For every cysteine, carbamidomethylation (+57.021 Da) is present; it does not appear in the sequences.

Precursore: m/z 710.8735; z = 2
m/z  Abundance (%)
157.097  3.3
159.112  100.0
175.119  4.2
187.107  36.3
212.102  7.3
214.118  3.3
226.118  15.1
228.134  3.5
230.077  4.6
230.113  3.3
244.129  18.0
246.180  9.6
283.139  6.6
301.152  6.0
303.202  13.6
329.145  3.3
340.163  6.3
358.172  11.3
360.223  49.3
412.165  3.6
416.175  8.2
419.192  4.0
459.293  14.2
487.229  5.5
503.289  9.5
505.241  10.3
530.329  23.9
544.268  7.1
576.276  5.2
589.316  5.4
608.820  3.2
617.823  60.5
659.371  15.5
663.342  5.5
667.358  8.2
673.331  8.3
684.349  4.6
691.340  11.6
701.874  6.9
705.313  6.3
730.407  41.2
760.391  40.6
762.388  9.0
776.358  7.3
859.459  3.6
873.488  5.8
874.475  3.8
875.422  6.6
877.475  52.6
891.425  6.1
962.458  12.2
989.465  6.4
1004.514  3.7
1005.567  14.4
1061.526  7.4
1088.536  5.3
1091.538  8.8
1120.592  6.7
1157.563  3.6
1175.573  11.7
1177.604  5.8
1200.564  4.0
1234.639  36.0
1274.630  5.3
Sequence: SVGGDKFAEAVGGVK
How sure: 99%
Mods: none | Elemental formula: C62H101N17O21 | Monoisotopic mass: 1419.7358 Da | Intensity explained: 80% | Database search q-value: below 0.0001 | Protein: 30S ribosomal protein S1 (rpsA, Q5LVA0) | Protein positions: 439-453 | Organism: Ruegeria pomeroyi
Interpreted peaks:
mz,ion
246.180,y2
303.202,y3
360.223,y4
459.293,y5
530.329,y6
659.371,y7
730.407,y8
877.475,y9
1005.567,y10
503.289,y10 2+
1120.592,y11
589.316,y12 2+
1234.639,y13
617.823,y13 2+
667.358,y14 2+
187.107,b2
244.129,b3
301.152,b4
416.175,b5
544.268,b6
691.340,b7
891.425,b9
962.458,b10
1061.526,b11
1175.573,b13
1274.630,b14
859.459,y9-H2O
608.820,y13-H2O 2+
226.118,b3-H2O
283.139,b4-H2O
673.331,b7-H2O
1157.563,b13-H2O
159.112,a2
701.874,precursor-H2O 2+
157.097,int VG
214.118,int VGG
228.134,int AVG
230.077,int GGD
329.145,int VGGD
358.172,int GGDK
419.192,int FAEA
Likely co-fragmented peptide: AASVSMIPTSTGAAR, charge 2, m/z 710.36; its peaks: y1 175.119, b3 230.113, y7 663.342, y8 760.391, y10 1004.514

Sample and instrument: Species listed for the study: Alteromonas macleodii and Ruegeria pomeroyi DSS-3. Enzymatic digestion was performed using trypsin. Instrument | Orbitrap Fusion.